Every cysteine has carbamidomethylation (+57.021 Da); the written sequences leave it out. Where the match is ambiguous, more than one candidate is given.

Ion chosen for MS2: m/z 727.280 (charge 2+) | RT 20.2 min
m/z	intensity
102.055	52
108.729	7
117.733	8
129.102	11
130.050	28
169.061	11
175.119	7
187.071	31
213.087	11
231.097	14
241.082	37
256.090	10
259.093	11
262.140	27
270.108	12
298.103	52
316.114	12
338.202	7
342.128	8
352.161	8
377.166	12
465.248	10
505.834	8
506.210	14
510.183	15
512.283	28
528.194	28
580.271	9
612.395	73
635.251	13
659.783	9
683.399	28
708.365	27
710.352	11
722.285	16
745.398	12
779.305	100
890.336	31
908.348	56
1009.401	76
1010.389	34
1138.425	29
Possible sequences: {"EGEETEGSEEDDK": "99%"}
Formula: C55H84N14O32; Protein: Nuclear autoantigenic sperm protein (NASP, P49321); Observed mass: 1452.545 Da
What each peak is:
| m/z | ion |
|---|---|
| 102.06 | a1+ |
| 129.10 | y1-H2O+ |
| 169.06 | b2-H2O+ |
| 187.07 | b2+ |
| 213.09 | int ET-H2O |
| 231.10 | int ET |
| 241.08 | int EE-H2O |
| 259.09 | int EE |
| 262.14 | y2+ |
| 298.10 | b3-H2O+ |
| 316.11 | b3+ |
| 377.17 | y3+ |
| 506.21 | y4+ |
| 528.19 | b5-H2O+ |
| 635.25 | y5+ |
| 722.29 | y6+ |
| 779.31 | y7+ |
| 890.34 | y8-H2O+ |
| 908.35 | y8+ |
| 1009.40 | y9+ |

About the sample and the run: Organism: Homo sapiens. Sample conditions: material: cell line; strain: KURAMOCHI. The proteins were cleaved with trypsin. The fragments were produced by HCD.